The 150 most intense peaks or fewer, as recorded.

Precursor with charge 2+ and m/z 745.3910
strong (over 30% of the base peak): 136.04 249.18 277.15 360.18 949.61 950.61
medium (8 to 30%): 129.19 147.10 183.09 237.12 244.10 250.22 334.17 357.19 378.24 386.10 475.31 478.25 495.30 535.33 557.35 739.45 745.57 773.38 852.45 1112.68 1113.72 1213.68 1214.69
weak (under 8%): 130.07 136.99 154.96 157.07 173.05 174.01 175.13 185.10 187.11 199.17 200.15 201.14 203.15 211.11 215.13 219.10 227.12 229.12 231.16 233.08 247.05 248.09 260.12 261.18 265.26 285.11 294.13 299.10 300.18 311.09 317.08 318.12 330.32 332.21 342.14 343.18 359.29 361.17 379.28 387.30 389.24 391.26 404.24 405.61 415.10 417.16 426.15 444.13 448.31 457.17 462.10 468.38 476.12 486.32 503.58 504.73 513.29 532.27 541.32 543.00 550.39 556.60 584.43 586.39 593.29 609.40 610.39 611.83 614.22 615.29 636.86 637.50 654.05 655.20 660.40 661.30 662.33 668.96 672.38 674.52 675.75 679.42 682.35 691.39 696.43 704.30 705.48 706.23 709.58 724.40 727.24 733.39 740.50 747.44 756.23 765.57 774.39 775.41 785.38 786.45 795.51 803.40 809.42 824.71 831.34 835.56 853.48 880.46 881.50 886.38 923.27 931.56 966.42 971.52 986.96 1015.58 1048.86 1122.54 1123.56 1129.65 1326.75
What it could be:
1. YLTYPLGFGSMLK (confident, 99%)
Modifications: none; Elemental formula: C72H108N14O18S; Mass error: -0.8 ppm; Matched intensity: 48%; Cleavages seen: 11 of 12; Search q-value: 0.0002; Neutral mass: 1488.767 Da; Residues the ladder does not order: M11-L12
Ions assigned:
147.10,y1
391.26,y3
478.25,y4
535.33,y5
682.35,y6
739.45,y7
852.45,y8
949.61,y9
475.31,y9++
1112.68,y10
1213.68,y11
1326.75,y12
277.15,b2
378.24,b3
541.32,b4
129.19,y1-H2O
931.56,y9-H2O
360.18,b3-H2O
733.39,b6-H2O
249.18,a2
513.29,a4
361.17,b3-H2O iso1
379.28,b3 iso1
740.50,y7 iso1
853.48,y8 iso1
950.61,y9 iso1
1113.72,y10 iso1
1214.69,y11 iso1

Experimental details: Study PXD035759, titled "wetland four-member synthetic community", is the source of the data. The sample: organism: Ruminiclostridium cellulolyticum + Desulfovibrio vulgaris + Methanospirillum hungatei + Methanosaeta concilii; strain: H10 + Hildenborough + JF-1 + GP6; material: cells (quad-culture cell pellet); medium: modified VM medium with 10 g/L cellulose. Proteins were digested with trypsin. Spectra were recorded on LTQ Orbitrap Elite using HCD fragmentation. Expect fragment mass errors of up to 0.5 m/z.